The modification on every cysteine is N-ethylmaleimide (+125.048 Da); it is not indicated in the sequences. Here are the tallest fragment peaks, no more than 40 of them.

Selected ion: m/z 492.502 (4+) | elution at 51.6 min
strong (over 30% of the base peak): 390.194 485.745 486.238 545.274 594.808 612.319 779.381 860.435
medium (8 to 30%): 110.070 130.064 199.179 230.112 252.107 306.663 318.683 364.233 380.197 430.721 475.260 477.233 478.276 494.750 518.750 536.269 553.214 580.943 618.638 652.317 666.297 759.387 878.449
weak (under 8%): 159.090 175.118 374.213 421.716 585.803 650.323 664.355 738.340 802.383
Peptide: LIHNWDVTQTFHTQAR
Estimated probability: 99%
Not ruled out: none
Calculated monoisotopic mass: 1965.9809 Da
Explained intensity: 90%
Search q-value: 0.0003
Precursor neutral mass: 1965.979 Da
Stretches of unproven order: Q14-A15
Annotated peaks:
* 175.118 = y1+
* 374.213 = y3+
* 475.260 = y4+
* 612.319 = y5+
* 306.663 = y5++
* 759.387 = y6+
* 380.197 = y6++
* 860.435 = y7+
* 430.721 = y7++
* 494.750 = y8++
* 545.274 = y9++
* 594.808 = y10++
* 652.317 = y11++
* 802.383 = y13++
* 580.943 = y14+++
* 618.638 = y15+++
* 364.233 = b3+
* 478.276 = b4+
* 664.355 = b5+
* 779.381 = b6+
* 390.194 = b6++
* 878.449 = b7+
* 421.716 = y7-H2O++
* 485.745 = y8-H2O++
* 486.238 = y8-NH3++
* 536.269 = y9-H2O++
* 585.803 = y10-H2O++
* 199.179 = a2+
* 230.112 = internal-TQ
* 252.107 = internal-HN
* 553.214 = internal-HNWD
* 110.070 = immonium H
* 159.090 = immonium W

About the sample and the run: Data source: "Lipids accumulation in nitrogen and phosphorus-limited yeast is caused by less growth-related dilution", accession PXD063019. Species in the dataset: Yarrowia lipolytica and Rhodotorula toruloides. Conditions of this sample: strain: IFO0880; material: cells; method: label-free data-dependent acquisition, Orbitrap Fusion Lumos. Digest: trypsin. Fragmentation technique: HCD.